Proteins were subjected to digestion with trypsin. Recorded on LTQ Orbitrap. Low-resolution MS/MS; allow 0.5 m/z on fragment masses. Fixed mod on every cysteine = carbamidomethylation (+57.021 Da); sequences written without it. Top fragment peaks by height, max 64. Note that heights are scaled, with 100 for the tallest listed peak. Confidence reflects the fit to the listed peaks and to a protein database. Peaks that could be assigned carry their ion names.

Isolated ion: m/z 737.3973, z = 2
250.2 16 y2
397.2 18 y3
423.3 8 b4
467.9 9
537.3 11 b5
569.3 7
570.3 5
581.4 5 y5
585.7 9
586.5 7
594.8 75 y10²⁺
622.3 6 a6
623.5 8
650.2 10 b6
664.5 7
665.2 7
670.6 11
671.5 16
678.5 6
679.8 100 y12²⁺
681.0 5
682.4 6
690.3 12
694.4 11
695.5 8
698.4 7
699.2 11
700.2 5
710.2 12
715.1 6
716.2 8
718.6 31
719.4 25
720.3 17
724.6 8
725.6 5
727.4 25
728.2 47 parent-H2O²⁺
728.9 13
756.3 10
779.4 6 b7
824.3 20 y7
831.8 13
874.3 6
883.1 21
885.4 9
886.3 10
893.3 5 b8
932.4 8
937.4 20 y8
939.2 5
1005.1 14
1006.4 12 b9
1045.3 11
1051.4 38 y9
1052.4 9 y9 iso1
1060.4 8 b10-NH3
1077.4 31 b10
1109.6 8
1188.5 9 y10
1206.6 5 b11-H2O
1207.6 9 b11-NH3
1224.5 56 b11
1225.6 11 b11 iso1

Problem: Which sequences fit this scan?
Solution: DGIHNLENIAFPK(+6.02) [0.99]

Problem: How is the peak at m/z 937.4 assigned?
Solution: The peak at m/z 937.4 is assigned to y8, which represents the last 8 residues (LENIAFPK), charge 1+.

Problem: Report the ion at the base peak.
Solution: The peak at m/z 679.8 belongs to y12²⁺, i.e. the last 12 residues (GIHNLENIAFPK), charge 2+.

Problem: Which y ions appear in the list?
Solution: y2, y3, y5, y7, y8, y9, y10 and y12.

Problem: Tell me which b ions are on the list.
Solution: b4, b5, b6, b7, b8, b9, b10 and b11.